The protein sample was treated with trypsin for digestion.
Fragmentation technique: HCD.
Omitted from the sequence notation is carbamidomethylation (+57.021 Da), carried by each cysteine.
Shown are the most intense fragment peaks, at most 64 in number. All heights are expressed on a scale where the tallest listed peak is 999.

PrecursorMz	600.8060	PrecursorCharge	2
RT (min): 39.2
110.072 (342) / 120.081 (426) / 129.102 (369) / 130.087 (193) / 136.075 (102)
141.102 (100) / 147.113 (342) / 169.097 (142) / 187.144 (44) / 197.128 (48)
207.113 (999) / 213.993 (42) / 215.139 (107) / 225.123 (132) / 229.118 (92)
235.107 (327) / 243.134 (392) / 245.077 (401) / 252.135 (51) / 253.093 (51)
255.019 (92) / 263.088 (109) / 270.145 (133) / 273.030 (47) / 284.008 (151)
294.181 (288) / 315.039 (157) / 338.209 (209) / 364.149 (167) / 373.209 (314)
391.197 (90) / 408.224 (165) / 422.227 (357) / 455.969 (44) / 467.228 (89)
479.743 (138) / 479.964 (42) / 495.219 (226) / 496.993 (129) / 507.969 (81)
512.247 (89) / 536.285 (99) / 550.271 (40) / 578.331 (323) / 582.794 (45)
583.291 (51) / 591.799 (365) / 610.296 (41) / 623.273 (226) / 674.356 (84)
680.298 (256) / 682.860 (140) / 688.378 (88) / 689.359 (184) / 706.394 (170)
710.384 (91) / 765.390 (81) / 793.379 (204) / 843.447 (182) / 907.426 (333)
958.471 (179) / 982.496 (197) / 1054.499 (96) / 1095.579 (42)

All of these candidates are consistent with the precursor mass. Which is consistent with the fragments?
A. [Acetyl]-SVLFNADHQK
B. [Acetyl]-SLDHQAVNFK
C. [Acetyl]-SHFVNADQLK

Answer B: [Acetyl]-SLDHQAVNFK. Per candidate, the matched b and y ions number 5 for A, 16 for B and 3 for C.

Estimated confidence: near certain
Peaks accounted for: 110.072 = imm H | 120.081 = imm F | 129.102 = y1-H2O | 130.087 = y1-NH3 | 147.113 = y1 | 215.139 = a2 | 225.123 = b2-H2O | 229.118 = int(LD) | 243.134 = b2 | 253.093 = int(DH) | 294.181 = y2 | 391.197 = y3-NH3 | 408.224 = y3 | 422.227 = y7++ | 467.228 = a4 | 479.743 = y8++ | 495.219 = b4 | 536.285 = y9++ | 578.331 = y5 | 591.799 = p-H2O++ | 623.273 = b5 | 689.359 = y6-NH3 | 706.394 = y6 | 765.390 = a7 | 793.379 = b7 | 843.447 = y7 | 907.426 = b8 | 958.471 = y8 | 1054.499 = b9